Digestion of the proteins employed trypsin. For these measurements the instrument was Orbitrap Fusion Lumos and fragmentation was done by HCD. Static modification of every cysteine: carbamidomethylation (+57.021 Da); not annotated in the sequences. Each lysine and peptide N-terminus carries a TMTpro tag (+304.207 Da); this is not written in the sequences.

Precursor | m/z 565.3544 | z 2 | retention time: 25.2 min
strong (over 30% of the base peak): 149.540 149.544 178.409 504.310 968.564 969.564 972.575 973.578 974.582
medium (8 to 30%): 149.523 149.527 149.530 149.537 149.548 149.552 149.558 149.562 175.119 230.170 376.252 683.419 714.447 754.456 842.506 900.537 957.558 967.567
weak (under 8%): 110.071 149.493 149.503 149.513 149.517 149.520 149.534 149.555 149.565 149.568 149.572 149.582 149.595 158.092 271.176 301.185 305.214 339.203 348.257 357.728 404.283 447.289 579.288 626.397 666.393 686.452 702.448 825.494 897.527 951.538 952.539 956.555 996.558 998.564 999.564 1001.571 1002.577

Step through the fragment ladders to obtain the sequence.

Neutral precursor mass: 1128.694 Da, from m/z 565.3544 at charge 2+.

y ions read from the C-terminal end; the starting point is water plus a proton (19.018):
y1 175.119: +156.101 = R
y 626.397: +451.278 = an unassigned stretch
y 683.419: +57.022 = G
y 754.456: +71.037 = A
Gap from the last y ion to MH+: 375.25 = A with the terminal +304.21

Take a proton (1.007) as the start and read the b series from the N-terminus:
b1 376.252: +375.245 = A with the terminal +304.21
b2 447.289: +71.037 = A
b3 504.310: +57.021 = G
b5 714.447: +210.137 = a gap that fits L/I + P (order open)
b6 842.506: +128.059 = Q
The whole peptide (MH+ - H2O) lies 269.18 above the last b ion, matching a gap that fits L/I + R (order open)

b 842.506 plus y 175.119 differs from the neutral mass plus two protons by 113.08 = L/I

Result: AAG[210.137]QLR, incomplete where a mass is shown. L stands for leucine or isoleucine, which have the same mass.

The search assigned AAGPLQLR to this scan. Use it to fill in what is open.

PL weighs 210.137, for the gap of 210.137.
Calculated mass 1128.694 Da; observed 1128.694 Da.

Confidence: 0.99
Annotation: 504.310 = b(3), 175.119 = y(1), 842.506 = b(6), 754.456 = y(7), 714.447 = b(5), 376.252 = b(1), 683.419 = y(6), 447.289 = b(2), 686.452 = a(5), 271.176 = y(2)-NH3, 158.092 = y(1)-NH3, 305.214 = cleaved tag, 666.393 = y(6)-NH3, 626.397 = y(5), 348.257 = a(1)